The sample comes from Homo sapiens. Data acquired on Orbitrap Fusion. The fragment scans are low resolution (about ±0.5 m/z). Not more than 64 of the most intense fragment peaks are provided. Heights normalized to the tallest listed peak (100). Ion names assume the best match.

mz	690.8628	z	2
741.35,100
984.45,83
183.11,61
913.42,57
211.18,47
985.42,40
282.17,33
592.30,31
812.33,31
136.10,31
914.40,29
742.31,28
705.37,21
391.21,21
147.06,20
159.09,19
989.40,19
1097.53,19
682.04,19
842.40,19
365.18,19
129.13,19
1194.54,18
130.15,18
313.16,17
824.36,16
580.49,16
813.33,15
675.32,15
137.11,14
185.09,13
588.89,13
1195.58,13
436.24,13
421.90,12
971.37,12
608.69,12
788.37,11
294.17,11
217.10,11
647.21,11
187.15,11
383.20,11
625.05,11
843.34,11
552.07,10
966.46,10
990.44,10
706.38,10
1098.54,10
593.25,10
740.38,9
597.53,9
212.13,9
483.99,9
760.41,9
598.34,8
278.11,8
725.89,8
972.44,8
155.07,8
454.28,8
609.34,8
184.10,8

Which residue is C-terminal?
Residue: arginine (R).

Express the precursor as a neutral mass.
Take the m/z, subtract 1.00728, multiply what remains by 2, and you get 1379.711 Da.

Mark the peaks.
185.09 is y1 +R[Label:13C(6)15N(4)], 313.16 is y2 +Q, 741.35 is y6, 812.33 is y7 +A, 913.42 is y8 +T, 984.45 is y9 +A, 1097.53 is y10 +L, 1194.54 is y11 +P, 187.15 is b2 +SV, 966.46 is y9-18, 159.09 is a2, 682.04 is precursor-18^2, 742.31 is y6 M+1, 813.33 is y7 M+1, 914.40 is y8 M+1, 985.42 is y9 M+1, 1098.54 is y10 M+1, 1195.58 is y11 M+1

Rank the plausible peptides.
SVPLATAPMAEQR[Label:13C(6)15N(4)] (high, 99%)

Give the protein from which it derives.
Coatomer subunit gamma-1 (COPG1, Q9Y678), residues 578 to 590.

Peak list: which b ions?
b2.

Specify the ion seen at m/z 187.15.
The ion at m/z 187.15 is b2, corresponding to the first 2 residues (SV), charge 1+.